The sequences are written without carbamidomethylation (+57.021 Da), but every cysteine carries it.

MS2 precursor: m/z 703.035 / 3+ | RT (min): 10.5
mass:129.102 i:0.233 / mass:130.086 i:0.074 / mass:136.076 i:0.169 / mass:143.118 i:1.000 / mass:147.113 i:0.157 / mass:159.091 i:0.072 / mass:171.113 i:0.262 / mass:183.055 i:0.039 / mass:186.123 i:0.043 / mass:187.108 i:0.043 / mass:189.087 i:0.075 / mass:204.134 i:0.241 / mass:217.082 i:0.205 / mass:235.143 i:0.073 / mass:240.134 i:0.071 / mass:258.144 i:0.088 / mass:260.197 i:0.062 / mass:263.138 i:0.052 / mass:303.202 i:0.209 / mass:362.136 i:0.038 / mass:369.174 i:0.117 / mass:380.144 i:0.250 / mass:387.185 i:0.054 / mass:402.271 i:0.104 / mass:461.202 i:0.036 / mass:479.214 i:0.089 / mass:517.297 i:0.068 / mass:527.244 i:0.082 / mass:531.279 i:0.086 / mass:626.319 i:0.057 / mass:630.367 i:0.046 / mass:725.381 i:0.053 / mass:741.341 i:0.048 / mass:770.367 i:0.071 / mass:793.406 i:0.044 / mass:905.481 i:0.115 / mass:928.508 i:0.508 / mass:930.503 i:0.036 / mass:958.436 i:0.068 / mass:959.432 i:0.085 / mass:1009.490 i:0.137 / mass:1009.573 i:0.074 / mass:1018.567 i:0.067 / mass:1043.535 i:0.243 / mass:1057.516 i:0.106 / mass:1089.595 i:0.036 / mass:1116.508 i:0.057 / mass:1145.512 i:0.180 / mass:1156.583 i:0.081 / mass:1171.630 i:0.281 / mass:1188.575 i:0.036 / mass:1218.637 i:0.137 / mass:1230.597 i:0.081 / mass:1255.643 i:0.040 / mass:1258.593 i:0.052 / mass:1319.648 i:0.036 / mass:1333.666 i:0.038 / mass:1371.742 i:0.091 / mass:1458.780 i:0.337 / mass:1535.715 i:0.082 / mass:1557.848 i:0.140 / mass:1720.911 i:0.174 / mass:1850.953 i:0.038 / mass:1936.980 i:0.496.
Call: AVSEYVSSIKDPSNLDVVGK
Estimated confidence: high
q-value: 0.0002; Observed mass: 2106.083 Da; Order not shown by the fragments: A1-V2, S8-I9, P12-L15
Peaks accounted for: y1-18 129.102; y1-17 130.086; immonium Y 136.076; a2 143.118; y1 147.113; b2 171.113; y2-18 186.123; y2-17 187.108; internal SE-28 189.087; y2 204.134; internal SE 217.082; internal YV-28 235.143; b3-18 240.134; b3 258.144; internal YV 263.138; y3 303.202; internal SEY-18 362.136; b4-18 369.174; internal SEY 380.144; b4 387.185; y4 402.271; internal VSEY 479.214; y5 517.297; internal PSNLD 527.244; y9 928.508; y10 1043.535; y11 1171.630; y13 1371.742; y14 1458.780; y15 1557.848; y16 1720.911; y18 1936.980

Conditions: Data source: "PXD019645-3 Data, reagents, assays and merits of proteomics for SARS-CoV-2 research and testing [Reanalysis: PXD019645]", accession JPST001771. Recorded for this sample: material: cells. Digestion was done with trypsin. Which instrument? Orbitrap Fusion Lumos.